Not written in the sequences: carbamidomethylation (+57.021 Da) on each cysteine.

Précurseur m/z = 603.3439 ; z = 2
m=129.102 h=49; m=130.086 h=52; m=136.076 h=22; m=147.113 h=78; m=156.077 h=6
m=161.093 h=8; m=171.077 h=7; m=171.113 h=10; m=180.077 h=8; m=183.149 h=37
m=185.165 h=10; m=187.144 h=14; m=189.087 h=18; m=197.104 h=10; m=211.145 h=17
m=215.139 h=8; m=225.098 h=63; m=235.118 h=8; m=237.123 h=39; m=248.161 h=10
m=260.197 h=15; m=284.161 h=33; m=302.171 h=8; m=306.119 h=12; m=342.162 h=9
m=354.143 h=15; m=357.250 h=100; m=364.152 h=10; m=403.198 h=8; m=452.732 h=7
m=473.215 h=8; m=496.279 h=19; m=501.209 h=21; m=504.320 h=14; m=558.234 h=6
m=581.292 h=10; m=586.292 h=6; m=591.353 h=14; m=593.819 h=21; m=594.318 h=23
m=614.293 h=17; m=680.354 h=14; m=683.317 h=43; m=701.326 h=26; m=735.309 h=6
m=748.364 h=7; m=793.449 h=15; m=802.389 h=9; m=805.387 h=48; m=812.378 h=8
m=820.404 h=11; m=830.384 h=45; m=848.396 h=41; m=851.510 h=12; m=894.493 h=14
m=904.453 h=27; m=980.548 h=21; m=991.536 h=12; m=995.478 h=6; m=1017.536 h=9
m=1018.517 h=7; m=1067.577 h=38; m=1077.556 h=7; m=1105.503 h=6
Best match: LTPTLVGFTEK
Match confidence: 0.99
Also possible: nothing close
PTMs: none; Calculated mass: 1204.6703 Da; Share of listed intensity explained: 22%; Bonds covered: 6 of 10; Order taken from the database: L1-T2, G7-E10
Fragment matches: y1-H2O (129.102); y1-NH3 (130.086); y1 (147.113); a2 (187.144); b2 (215.139); y9^2+ (496.279); y5 (581.292); y6 (680.354); y7 (793.449); y8 (894.493); y9 (991.536)
Likely co-fragmented peptide: HSEFISFPIK [z=2] - b2 (225.098); y2 (260.197); b3 (354.143); y3 (357.250); b4 (501.209); y4 (504.320); y5 (591.353); b5 (614.293); b6 (701.326); b7 (848.396); y8 (980.548); y9 (1067.577)

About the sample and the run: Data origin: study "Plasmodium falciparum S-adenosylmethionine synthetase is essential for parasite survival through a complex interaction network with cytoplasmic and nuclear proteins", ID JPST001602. Peptides were produced with trypsin as the protease. The peptide ions were fragmented by HCD.